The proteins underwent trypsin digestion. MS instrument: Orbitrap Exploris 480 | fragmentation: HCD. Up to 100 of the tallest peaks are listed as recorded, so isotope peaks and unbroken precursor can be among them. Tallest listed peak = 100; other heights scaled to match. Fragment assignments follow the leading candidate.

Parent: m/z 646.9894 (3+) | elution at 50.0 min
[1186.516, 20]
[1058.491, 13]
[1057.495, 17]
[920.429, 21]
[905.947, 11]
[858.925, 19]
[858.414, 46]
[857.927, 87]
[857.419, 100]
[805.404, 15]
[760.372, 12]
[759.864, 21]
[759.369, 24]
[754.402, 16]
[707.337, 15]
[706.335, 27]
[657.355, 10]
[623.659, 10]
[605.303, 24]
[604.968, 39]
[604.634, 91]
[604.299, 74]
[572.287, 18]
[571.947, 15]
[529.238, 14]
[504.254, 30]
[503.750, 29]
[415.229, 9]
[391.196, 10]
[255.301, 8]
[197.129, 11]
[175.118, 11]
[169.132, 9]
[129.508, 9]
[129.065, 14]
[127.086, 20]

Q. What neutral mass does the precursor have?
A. 1937.946 Da [(m/z − 1.00728) × 3].

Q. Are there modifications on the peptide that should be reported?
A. Modifications to report: none.

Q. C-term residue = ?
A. R, that is, arginine.

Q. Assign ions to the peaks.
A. y1 +R at 175.118; y3 +TD at 391.196; y6 +SEV at 706.335; y7 +V at 805.404; y8 +D at 920.429; y9 +H at 1057.495; y9^2 at 529.238; y10 +E at 1186.516; y13^2 +FAL at 759.369; y15^2 +PV at 857.419; y15^3 at 571.947; y16^2 +P at 905.947; y16^3 at 604.299; b2 +AG at 129.065; internal PV-28 at 169.132; internal PV at 197.129; internal PVFALE at 657.355; y15^3 13C at 572.287; y16^3 13C at 604.634; y16^3 13C2 at 604.968; y16^3 13C3 at 605.303; y6 13C at 707.337; y13^2 13C at 759.864; y13^2 13C2 at 760.372; y15^2 13C at 857.927; y9 13C at 1058.491

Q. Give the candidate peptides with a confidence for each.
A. AGPPVFALEHDVSEVTDR [very strong]